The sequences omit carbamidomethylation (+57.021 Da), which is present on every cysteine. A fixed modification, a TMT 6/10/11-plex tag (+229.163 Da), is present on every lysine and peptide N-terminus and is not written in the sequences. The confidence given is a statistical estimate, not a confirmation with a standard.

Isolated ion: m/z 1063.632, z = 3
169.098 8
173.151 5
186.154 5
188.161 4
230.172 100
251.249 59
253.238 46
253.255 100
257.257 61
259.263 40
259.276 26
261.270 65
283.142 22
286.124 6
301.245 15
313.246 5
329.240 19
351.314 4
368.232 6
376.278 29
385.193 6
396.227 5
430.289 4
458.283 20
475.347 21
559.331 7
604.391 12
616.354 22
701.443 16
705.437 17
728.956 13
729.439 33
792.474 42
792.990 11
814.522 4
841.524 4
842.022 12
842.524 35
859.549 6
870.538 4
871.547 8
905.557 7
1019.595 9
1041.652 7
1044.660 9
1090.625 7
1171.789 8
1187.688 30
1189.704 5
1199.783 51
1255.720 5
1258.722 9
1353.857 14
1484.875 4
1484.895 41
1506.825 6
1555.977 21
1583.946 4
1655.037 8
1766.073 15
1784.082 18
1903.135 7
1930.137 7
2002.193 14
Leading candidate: VETGIIKPGMVVTFAPANISTEVK
Certainty: very strong
Formula: C137[13C]12H249N30[15N]3O40S; Bonds covered: 20 of 23; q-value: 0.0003; Source protein: Elongation factor 1-alpha (EF1-alpha, Q6BD10); Residues: 267-290; Species: Mytilus galloprovincialis; Order not fixed by the main ion series: P8-G9, P16-A17
Peaks accounted for: 230.172 = cleaved tag | 1199.783 = b7 | 792.474 = y5 | 1484.895 = b10 | 842.524 = b6 | 729.439 = b5 | 1187.688 = y9 | 376.278 = y1 | 283.142 = internal PAN | 616.354 = b4 | 475.347 = y2 | 458.283 = b2 | 329.240 = b1 | 1784.082 = b13 | 705.437 = y4 | 701.443 = a5 | 301.245 = a1 | 1766.073 = b13-18 | 1353.857 = b9 | 2002.193 = b15 | 842.022 = b12(2+) | 604.391 = y3 | 1019.595 = y7 | 1258.722 = y10 | 169.098 = internal AP | 1171.789 = a7 | 559.331 = b3 | 905.557 = y6 | 385.193 = internal PGMV | 286.124 = internal PGM | 396.227 = internal PANI | 430.289 = a2

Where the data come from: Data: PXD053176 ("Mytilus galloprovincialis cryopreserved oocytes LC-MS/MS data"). Sample source (organism): Mytilus galloprovincialis. Recorded for this sample: material: oocytes; multiplexed conditions: seawater control, DMSO 1.5 M, ethylene glycol 1.5 M, each cryoprotectant with flash freezing or monitored slow freezing; fraction: 8. Enzyme used for proteolysis: trypsin. Data acquired on LTQ Orbitrap Elite.